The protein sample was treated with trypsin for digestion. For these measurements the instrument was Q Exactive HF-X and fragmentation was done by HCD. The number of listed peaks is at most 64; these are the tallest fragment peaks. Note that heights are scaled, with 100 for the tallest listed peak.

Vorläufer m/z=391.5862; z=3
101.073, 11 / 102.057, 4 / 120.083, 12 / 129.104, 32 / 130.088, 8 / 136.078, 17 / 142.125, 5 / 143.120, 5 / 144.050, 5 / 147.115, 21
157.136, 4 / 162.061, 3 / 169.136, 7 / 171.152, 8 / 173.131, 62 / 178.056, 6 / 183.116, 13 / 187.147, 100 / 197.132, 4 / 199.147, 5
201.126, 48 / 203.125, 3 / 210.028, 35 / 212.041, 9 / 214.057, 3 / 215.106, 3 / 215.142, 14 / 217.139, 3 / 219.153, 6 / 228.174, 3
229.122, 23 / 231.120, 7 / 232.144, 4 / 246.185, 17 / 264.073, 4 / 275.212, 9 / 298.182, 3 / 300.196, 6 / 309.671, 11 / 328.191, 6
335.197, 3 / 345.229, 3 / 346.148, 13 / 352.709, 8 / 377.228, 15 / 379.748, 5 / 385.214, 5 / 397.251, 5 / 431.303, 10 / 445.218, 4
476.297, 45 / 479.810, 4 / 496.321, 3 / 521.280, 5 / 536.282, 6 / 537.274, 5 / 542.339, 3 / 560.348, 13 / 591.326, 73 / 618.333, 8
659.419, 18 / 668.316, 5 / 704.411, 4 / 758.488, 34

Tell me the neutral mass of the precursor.
A neutral mass of 1171.737 Da follows from (m/z − 1.00728) × 3.

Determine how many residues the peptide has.
Length: 11 residues.

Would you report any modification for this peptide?
Modifications to report: none.

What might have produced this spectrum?
1. TITVVVEGVKK (confidence 99%)

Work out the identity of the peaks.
{"102.057": "immonium E", "129.104": "y1-H2O", "130.088": "y1-NH3", "147.115": "y1", "187.147": "a2", "197.132": "b2-H2O", "215.142": "b2", "275.212": "y2", "298.182": "b3-H2O", "300.196": "internal TVV", "328.191": "internal VVE", "379.748": "y7 2+", "385.214": "internal VVEG", "397.251": "b4-H2O", "431.303": "y4", "479.810": "y9 2+", "496.321": "b5-H2O", "542.339": "y5-H2O", "560.348": "y5", "659.419": "y6", "758.488": "y7"}

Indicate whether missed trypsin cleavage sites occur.
The chain stayed uncut after K10, which makes 1.

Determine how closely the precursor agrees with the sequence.
By calculation the m/z is 391.5798, which means an error of +16.3 ppm.